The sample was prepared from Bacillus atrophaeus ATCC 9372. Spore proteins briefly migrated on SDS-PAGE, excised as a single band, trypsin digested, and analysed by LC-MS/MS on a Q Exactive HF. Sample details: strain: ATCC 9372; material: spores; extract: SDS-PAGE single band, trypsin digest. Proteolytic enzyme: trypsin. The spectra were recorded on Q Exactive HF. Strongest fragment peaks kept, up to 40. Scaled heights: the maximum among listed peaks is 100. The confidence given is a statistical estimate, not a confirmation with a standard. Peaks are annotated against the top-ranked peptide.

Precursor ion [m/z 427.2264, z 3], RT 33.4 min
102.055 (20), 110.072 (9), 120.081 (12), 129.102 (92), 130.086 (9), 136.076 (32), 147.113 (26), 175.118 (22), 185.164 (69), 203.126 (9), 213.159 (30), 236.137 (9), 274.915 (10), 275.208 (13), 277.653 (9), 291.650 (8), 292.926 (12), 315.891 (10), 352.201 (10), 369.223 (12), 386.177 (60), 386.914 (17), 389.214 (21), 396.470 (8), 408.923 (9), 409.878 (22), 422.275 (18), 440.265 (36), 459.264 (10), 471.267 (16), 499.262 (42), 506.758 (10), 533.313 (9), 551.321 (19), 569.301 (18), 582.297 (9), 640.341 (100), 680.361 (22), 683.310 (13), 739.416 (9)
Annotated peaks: 102.055 (E immonium) | 120.081 (F immonium) | 129.102 (y1-H2O) | 130.086 (y1-NH3) | 147.113 (y1) | 203.126 (y3-NH3(2+)) | 275.208 (y2) | 291.650 (b5-H2O(2+)) | 386.177 (b3) | 422.275 (y3) | 471.267 (a4) | 499.262 (b4) | 533.313 (y4-H2O) | 551.321 (y4) | 582.297 (b5-H2O) | 680.361 (y5)
Possible identities:
- DRNLTEEFKK (0.99)
Mods: none | Monoisotopic mass: 1278.6568 Da | Mass error: +0.4 ppm | Matched intensity: 43% | Bonds covered: 7 of 9 | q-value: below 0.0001 | Organism: Bacillus atrophaeus | Observed mass: 1278.657 Da | Order not shown by the fragments: D1-N3
Another precursor seems to contribute: IVAEAPPR, 2+, precursor 426.75. Ions: 175.118 (y1) | 213.159 (b2) | 369.223 (y3) | 440.265 (y4) | 569.301 (y5) | 640.341 (y6)